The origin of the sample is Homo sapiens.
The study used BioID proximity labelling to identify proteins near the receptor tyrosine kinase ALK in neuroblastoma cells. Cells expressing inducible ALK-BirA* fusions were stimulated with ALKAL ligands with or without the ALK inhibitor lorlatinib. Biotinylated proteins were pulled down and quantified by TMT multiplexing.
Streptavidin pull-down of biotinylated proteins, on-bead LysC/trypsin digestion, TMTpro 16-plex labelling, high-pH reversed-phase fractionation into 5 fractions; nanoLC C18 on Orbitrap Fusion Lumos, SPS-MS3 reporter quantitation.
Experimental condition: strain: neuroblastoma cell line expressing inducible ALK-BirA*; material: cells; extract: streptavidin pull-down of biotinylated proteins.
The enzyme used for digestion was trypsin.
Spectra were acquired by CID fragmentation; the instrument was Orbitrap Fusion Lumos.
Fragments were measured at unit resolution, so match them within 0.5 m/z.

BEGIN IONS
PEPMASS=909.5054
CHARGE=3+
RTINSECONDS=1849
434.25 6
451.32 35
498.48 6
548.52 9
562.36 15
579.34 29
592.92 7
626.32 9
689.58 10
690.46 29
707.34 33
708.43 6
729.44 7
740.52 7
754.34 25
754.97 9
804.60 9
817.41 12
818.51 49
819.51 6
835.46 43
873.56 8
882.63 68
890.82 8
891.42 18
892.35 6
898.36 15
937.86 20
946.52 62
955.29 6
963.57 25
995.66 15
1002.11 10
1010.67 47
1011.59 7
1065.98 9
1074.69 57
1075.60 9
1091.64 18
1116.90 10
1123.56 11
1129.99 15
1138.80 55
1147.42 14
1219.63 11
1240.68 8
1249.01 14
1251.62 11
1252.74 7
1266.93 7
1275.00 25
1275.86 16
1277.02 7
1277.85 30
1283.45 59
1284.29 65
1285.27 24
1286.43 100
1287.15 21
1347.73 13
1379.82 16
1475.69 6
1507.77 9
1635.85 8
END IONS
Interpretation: [TMTpro]-EK[TMTpro]EQQQQQQQQQQK[TMTpro] (99%)
PTMs: a TMTpro tag on the N-terminus, a TMTpro tag on K2 and a TMTpro tag on K14
Calculated mass: 2725.4929 Da
Precursor error: +0.5 ppm
Bonds covered: 12 of 13
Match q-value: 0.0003
From protein: ATP-binding cassette sub-family F member 1 (ABCF1, Q8NE71)
Protein positions: 61-74
Species: Homo sapiens
Neutral mass: 2725.494 Da
Order not shown by the fragments: K2-E3
Peak labels: 451.32 is y_1, 498.48 is b_3++, 562.36 is y_2-NH3 or b_4++, 579.34 is y_2, 626.32 is b_5++, 690.46 is y_3-NH3 or b_6++, 707.34 is y_3, 708.43 is y_3 iso1, 729.44 is y_9-H2O++, 754.34 is b_7++, 817.41 is y_4-H2O, 818.51 is b_8++, 835.46 is y_4, 873.56 is b_9-H2O++, 882.63 is b_9++, 946.52 is b_10++, 963.57 is y_5, 995.66 is b_3, 1010.67 is b_11++, 1074.69 is b_12++, 1091.64 is y_6, 1123.56 is b_4, 1138.80 is b_13++, 1147.42 is y_13++, 1219.63 is y_7, 1251.62 is b_5, 1252.74 is b_5 iso1, 1347.73 is y_8, 1379.82 is b_6, 1475.69 is y_9, 1507.77 is b_7, 1635.85 is b_8